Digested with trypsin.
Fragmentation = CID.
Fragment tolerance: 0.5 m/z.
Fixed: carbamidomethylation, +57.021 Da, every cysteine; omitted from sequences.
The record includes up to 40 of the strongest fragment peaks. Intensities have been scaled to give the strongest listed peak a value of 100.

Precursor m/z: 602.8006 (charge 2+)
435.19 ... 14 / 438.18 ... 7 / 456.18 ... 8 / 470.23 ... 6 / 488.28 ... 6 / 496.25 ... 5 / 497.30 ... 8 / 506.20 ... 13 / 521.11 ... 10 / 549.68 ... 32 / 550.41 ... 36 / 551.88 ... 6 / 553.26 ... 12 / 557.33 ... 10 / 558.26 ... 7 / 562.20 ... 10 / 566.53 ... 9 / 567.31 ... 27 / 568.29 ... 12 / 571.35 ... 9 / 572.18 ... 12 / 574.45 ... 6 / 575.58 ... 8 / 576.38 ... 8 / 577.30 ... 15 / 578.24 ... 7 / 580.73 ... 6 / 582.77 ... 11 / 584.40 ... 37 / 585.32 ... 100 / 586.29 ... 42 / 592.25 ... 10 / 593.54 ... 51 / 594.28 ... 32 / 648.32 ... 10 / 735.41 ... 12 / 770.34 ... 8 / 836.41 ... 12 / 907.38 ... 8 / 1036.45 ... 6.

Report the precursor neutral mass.
1203.587 Da, found by subtracting 1.00728 from the m/z and multiplying the difference by 2.

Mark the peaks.
precursor-H2O++ at 593.54 | y11++ at 567.31 | y5 at 577.30 | y3 at 435.19 | y4 at 506.20 | y7 at 735.41 | y8 at 836.41 | y6 at 648.32 | b6 at 557.33 | b9 at 770.34 | y9 at 907.38 | y5 isotope at 578.24 | b5 at 470.23 | y10 at 1036.45 | y4-H2O at 488.28

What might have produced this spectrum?
#1 APEATSAAAPYR - 99%

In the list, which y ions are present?
y3, y4, y5, y6, y7, y8, y9, y10 and y11.

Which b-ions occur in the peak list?
b5, b6 and b9.